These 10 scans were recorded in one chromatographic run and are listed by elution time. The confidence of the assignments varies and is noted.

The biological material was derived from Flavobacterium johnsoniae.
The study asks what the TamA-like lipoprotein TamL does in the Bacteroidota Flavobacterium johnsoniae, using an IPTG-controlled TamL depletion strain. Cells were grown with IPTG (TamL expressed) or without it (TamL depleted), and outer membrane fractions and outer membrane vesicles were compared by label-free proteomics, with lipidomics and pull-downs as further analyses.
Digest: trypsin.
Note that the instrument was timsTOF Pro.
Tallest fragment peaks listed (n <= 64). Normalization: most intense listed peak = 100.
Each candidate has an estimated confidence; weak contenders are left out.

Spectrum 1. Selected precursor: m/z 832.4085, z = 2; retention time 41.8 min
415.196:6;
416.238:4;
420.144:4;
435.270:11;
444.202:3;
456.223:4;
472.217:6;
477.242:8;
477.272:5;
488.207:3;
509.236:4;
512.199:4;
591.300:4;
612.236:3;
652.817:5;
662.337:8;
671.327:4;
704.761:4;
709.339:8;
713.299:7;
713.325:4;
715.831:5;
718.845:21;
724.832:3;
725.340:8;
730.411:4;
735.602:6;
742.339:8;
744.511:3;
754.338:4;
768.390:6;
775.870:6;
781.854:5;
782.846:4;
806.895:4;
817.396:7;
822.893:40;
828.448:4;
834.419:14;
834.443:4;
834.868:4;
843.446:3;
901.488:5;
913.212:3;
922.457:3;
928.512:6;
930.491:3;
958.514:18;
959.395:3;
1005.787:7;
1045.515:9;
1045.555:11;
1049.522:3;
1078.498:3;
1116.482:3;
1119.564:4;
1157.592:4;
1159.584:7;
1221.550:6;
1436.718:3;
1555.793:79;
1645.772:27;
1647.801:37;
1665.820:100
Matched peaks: 435.270 (y3) | 901.488 (y7) | 958.514 (y8) | 1045.555 (y9) | 1159.584 (y10) | 1436.718 (y12) | 718.845 (y12^2) | 775.870 (y13^2) | 1116.482 (b10) | 652.817 (y11-18^2) | 488.207 (b4-17)
Putative peptide: LNNYNSGSHEIFLR 99%
Calculated mass: 1662.8114 Da; Cleavages seen: 8 of 13; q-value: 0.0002

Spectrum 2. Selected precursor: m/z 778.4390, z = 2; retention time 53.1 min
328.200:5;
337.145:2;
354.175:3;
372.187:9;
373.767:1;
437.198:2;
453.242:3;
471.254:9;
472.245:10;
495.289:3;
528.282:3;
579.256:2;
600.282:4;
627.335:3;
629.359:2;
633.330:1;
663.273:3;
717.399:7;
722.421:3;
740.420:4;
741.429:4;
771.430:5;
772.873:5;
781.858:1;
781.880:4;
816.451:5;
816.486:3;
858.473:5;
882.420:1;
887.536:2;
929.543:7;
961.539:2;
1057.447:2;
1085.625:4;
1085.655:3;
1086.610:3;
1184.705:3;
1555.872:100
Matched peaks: 717.399 (y7) | 816.451 (y8) | 929.543 (y9) | 1085.625 (y11) | 1184.705 (y12) | 372.187 (b3) | 471.254 (b4) | 528.282 (b5) | 627.335 (b6) | 740.420 (b7) | 354.175 (b3-18) | 453.242 (b4-18) | 722.421 (b7-18) | 1555.872 (precursor)
Putative peptide: NKEVGVLVATDIAAR 90%
Calculated mass: 1554.8730 Da; Cleavages seen: 6 of 14; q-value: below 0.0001

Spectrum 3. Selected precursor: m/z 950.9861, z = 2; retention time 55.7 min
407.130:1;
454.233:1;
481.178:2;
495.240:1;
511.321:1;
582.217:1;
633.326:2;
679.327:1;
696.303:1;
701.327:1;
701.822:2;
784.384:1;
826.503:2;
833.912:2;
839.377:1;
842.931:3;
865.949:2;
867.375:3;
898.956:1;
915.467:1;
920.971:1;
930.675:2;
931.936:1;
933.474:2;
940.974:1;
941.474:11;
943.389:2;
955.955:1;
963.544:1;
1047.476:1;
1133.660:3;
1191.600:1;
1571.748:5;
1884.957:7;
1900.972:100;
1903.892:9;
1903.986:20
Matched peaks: 826.503 (y8) | 963.544 (y9) | 1133.660 (y11) | 481.178 (b5) | 582.217 (b6) | 867.375 (b8) | 407.130 (b4-17) | 833.912 (b16-17^2) | 839.377 (a8)
Putative peptide: NGHDGTWVAHPDLVAIAK 90%
Calculated mass: 1899.9591 Da; Cleavages seen: 6 of 17; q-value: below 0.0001; From protein: Malate synthase (Fjoh_1738, A5FJ45); Taxon: Flavobacterium johnsoniae

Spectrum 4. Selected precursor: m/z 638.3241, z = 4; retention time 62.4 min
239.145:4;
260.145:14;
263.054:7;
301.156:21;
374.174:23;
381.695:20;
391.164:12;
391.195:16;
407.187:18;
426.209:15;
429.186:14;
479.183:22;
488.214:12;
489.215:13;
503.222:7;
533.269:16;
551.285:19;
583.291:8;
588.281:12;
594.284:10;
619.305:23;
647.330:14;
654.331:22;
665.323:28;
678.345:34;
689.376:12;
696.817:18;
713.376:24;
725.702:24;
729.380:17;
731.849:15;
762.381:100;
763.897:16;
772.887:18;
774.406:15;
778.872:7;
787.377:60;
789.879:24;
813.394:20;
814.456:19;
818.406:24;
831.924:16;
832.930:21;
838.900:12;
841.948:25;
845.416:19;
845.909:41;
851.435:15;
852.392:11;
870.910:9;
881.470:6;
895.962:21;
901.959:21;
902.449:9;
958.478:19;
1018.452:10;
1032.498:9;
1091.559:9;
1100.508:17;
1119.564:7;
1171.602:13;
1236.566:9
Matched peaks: 665.323 (y6) | 762.381 (y7) | 381.695 (y7^2) | 551.285 (y10^2) | 533.269 (b5) | 689.376 (b6) | 958.478 (b9)
Putative peptide: VNYGVRPDGTKDFPELPAGFDQK 90%
Calculated mass: 2549.2551 Da; Cleavages seen: 6 of 22; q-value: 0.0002; From protein: Glycosidase (SAMN05444388_105341, A0A1M5PF01); Taxon: Flavobacterium johnsoniae

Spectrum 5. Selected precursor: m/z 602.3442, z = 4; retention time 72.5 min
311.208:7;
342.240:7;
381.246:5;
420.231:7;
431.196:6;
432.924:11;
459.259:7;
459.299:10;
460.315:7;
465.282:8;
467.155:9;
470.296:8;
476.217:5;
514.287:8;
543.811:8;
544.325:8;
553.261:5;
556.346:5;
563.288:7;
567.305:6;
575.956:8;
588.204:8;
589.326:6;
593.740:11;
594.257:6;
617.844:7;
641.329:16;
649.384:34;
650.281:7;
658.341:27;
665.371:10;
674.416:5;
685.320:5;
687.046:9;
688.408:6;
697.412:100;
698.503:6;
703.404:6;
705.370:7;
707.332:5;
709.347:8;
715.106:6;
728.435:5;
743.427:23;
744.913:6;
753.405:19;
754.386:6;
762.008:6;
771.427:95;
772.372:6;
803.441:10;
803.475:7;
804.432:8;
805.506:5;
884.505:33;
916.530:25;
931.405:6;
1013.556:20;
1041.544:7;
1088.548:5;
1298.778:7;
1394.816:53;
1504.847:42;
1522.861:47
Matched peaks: 459.299 (y4) | 803.441 (y7) | 916.530 (y8) | 543.811 (y10^2) | 432.924 (y12^3) | 697.412 (y13^2) | 465.282 (y13^3) | 1522.861 (y14) | 658.341 (b6) | 771.427 (b7) | 884.505 (b8) | 1013.556 (b9) | 688.408 (y13-18^2) | 1504.847 (y14-18) | 753.405 (b7-18) | 754.386 (b7-17) | 743.427 (a7)
Putative peptide: KITEADLIEPPIGIITENGVRK 45%; KITEADLIEPPIGLITENGVRK 45%
Mass alone cannot separate the I and L versions.

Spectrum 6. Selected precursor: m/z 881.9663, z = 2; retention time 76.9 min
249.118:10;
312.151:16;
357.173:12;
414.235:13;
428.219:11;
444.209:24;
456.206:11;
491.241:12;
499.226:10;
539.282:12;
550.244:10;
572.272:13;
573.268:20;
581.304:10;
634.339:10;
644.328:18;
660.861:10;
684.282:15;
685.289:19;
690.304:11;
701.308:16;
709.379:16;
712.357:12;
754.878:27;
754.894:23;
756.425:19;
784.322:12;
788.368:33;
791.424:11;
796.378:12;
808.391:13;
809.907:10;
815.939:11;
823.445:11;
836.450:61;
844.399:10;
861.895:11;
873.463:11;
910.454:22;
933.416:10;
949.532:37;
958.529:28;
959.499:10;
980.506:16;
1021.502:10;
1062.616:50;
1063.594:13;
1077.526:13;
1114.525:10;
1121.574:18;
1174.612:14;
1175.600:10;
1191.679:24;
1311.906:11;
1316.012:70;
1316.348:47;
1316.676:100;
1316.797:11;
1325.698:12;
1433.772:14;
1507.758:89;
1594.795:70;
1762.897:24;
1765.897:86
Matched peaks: 836.450 (y7) | 949.532 (y8) | 1062.616 (y9) | 1433.772 (y12) | 444.209 (b4) | 572.272 (b5) | 701.308 (b6) | 634.339 (y5-17) | 815.939 (y14-17^2) | 312.151 (b3-18) | 684.282 (b6-17) | 796.378 (b7-18) | 910.454 (b8-17) | 873.463 (precursor-17^2)
Putative peptide: DTINQEIINAYEVIK 90%
Calculated mass: 1761.9149 Da; Cleavages seen: 6 of 14; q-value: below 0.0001; From protein: L-threonylcarbamoyladenylate synthase (SAMN05444388_105257, A0A1M5P792); Taxon: Flavobacterium johnsoniae

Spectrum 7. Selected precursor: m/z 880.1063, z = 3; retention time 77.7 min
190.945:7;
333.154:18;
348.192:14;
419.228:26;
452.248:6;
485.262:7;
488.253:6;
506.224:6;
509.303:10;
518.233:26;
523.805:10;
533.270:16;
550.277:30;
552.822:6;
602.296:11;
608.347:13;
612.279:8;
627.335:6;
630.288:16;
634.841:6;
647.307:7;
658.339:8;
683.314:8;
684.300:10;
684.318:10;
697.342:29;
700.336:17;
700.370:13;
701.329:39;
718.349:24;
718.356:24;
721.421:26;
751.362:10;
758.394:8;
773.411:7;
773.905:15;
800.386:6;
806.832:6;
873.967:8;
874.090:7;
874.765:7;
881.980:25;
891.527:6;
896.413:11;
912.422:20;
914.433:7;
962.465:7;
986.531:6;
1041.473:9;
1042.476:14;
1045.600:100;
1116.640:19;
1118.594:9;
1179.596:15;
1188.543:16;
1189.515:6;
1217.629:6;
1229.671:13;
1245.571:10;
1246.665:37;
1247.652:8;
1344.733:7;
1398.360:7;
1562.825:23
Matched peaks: 550.277 (y4) | 697.342 (y5) | 912.422 (y7) | 1041.473 (y8) | 1188.543 (y9) | 1245.571 (y10) | 452.248 (b8^2) | 1246.665 (b11) | 700.370 (b6-17) | 986.531 (b9-18) | 962.465 (b17-18^2) | 874.090 (precursor-18^3)
Putative peptide: TLKPYNVSTIEFGFENTFFNNR 90%
Calculated mass: 2637.2864 Da; Cleavages seen: 8 of 21; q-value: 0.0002

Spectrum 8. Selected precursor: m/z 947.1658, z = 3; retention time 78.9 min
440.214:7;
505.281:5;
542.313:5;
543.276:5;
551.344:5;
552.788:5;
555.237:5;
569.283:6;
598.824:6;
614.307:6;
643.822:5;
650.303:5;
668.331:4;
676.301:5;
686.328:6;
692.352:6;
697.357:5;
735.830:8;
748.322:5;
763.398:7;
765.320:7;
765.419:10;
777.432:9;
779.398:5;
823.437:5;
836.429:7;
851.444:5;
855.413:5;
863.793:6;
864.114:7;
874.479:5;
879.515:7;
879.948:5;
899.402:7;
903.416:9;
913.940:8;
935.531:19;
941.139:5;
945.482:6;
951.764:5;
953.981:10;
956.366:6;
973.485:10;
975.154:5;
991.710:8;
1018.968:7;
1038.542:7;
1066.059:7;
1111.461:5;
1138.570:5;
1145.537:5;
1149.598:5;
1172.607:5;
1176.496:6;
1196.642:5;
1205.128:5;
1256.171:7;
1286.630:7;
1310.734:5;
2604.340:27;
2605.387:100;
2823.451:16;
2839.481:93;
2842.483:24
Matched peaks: 765.419 (y6) | 935.531 (y8) | 1196.642 (y10) | 598.824 (y10^2) | 777.432 (y13^2) | 1205.128 (y21^2) | 2605.387 (y23) | 1172.607 (b11) | 1286.630 (b12) | 643.822 (b12^2) | 692.352 (b13^2) | 2839.481 (precursor) | 440.214 (int. PVNE) | 555.237 (int. PVNED)
Putative peptide: YAPVNEDIKAANPFLNFGINTYVIR 90%
Calculated mass: 2838.4705 Da; Cleavages seen: 8 of 24; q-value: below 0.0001; From protein: Starch-binding associating with outer membrane (SAMN05444388_101373, A0A1M5GES7); Taxon: Flavobacterium johnsoniae

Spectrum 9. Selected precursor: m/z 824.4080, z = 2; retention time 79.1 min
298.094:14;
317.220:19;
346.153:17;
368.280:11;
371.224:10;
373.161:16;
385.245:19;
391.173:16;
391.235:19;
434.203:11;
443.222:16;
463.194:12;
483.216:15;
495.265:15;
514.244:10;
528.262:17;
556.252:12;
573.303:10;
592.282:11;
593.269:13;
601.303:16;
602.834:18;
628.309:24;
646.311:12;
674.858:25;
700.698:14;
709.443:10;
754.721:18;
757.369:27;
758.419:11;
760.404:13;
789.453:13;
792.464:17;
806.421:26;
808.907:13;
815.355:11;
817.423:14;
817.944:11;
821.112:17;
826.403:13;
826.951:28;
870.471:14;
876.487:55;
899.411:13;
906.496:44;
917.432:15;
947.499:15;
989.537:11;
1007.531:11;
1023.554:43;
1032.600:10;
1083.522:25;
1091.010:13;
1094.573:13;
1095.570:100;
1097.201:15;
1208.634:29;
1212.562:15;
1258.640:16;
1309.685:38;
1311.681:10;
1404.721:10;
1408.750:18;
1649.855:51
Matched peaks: 317.220 (y3) | 906.496 (y8) | 1007.531 (y9) | 1094.573 (y10) | 1404.721 (y12) | 391.173 (b3) | 989.537 (y9-18) | 495.265 (y9-18^2) | 373.161 (b3-18)
Putative peptide: GWFYSTDFVDIGIK 90%
Calculated mass: 1646.7981 Da; Cleavages seen: 6 of 13; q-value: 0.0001

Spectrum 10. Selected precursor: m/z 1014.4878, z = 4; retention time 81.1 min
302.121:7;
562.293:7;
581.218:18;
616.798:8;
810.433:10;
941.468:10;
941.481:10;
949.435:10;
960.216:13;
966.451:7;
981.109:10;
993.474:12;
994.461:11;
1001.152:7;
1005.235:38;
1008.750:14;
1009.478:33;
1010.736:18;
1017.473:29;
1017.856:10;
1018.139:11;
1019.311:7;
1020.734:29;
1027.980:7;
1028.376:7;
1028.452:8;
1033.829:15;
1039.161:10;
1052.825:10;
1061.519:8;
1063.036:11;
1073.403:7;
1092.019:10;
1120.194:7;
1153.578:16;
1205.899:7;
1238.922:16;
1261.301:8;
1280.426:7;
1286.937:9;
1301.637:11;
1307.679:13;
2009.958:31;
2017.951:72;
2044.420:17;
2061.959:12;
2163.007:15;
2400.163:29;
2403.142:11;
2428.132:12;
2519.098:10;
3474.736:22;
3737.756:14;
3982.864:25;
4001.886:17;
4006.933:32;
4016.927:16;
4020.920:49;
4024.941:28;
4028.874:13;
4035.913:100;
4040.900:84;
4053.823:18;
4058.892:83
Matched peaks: 810.433 (y7) | 941.481 (y8) | 2061.959 (y17) | 2163.007 (y18) | 3474.736 (y31) | 581.218 (b6) | 949.435 (b10) | 1301.637 (b14) | 1061.519 (b21^2) | 2400.163 (b23) | 1028.452 (b11-18)
Putative peptide: GGYSESPLGTPALALVDTYTKYDPFNNNQMYSVNSIK 90%
Calculated mass: 4053.9306 Da; Cleavages seen: 9 of 36; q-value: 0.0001; From protein: SusC-like TonB-dependent receptor (Fjoh_0403, A5FMY7); Taxon: Flavobacterium johnsoniae